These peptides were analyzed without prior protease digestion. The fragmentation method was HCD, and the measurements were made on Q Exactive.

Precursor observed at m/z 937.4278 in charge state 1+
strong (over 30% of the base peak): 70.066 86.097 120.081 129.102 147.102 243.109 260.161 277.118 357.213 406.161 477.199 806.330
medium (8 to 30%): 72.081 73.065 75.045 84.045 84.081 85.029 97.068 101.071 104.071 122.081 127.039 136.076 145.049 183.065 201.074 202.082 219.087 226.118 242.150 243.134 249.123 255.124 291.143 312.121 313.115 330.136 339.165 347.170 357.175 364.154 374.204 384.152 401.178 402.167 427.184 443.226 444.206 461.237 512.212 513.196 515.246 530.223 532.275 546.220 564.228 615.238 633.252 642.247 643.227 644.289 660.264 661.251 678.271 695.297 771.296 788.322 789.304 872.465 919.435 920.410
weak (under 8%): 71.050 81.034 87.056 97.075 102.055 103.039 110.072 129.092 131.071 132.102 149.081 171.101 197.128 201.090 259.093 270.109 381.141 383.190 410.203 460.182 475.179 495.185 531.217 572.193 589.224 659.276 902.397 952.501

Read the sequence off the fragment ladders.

In neutral form, the 1+ precursor at m/z 937.4278 has a mass of 936.421 Da.

y ladder (C-terminus first), start = water + proton (19.018):
y1 132.102: +113.084 = L/I
y2 260.161: +128.059 = Q
y3 374.204: +114.043 = N
y4 461.237: +87.033 = S
y5 532.275: +71.038 = A
Subtracting the last y ion from MH+: 405.15 = a gap, not read here

In the b series, reading runs from the N-terminus and begins at a proton (1.007):
b2 277.118: +276.111 = a gap that could be E + F
b3 406.161: +129.043 = E
b4 477.199: +71.038 = A
b5 564.228: +87.029 = S
b6 678.271: +114.043 = N
b7 806.330: +128.059 = Q
Last b -> MH+ - H2O (whole peptide): 113.09 = L/I

These singly charged ions give only part of the sequence: <gap 276.111>EASNQL. Mass does not tell L from I, so L stands for either.

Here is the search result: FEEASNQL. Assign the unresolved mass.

FE accounts for the 276.111 gap (calc. 276.111).
Total: 936.419 Da calculated, 936.421 Da from the precursor.

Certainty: high
Matched peaks: b3+ 406.161, b2+ 277.118, b4+ 477.199, b7+ 806.330, y2+ 260.161, F immonium 120.081, L/I immonium 86.097, y3+ 374.204, b7-NH3+ 789.304, b6+ 678.271, b6-H2O+ 660.264, b5+ 564.228, y4-NH3+ 444.206, Q immonium 101.071, a2+ 249.123, int(ASNQ) 401.178, y2-H2O+ 242.150, y4+ 461.237, b5-H2O+ 546.220, precursor-NH3+ 920.410, b6-NH3+ 661.251, y4-H2O+ 443.226, y5-NH3+ 515.246, b7-H2O+ 788.322, y6-NH3+ 644.289, y5+ 532.275, E-H2O immonium 84.045, N immonium 87.056, E immonium 102.055, y1+ 132.102